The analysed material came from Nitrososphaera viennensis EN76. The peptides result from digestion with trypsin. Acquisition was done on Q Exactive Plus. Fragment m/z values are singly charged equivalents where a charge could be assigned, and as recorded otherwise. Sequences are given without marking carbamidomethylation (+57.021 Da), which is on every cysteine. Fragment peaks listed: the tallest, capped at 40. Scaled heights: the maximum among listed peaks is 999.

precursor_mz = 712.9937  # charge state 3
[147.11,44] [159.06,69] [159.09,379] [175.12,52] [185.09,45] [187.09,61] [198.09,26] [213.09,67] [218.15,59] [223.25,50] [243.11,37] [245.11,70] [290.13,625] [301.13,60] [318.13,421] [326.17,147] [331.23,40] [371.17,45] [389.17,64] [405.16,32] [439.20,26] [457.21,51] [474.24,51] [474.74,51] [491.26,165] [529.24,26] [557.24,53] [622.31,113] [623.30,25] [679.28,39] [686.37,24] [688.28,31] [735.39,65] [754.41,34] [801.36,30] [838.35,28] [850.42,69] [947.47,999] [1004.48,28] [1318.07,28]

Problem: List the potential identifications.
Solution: MWAGQNWNTTPDIMCLAK (high, 99%)

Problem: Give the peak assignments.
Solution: y1 147.11, Imm-W 159.09, int PD-CO 185.09, int PD 213.09, y2 218.15, int QN 243.11, a2 290.13, int NW 301.13, b2 318.13, int PDI 326.17, y3 331.23, int AGQN 371.17, b3 389.17, int IMC 405.16, int PDIM 457.21, y8 2+ 474.24, y8 2+ 13C 474.74, y4 491.26, y5 622.31, y11-H2O 2+ 623.30, b6 688.28, y6 735.39, y7 850.42, y8 947.47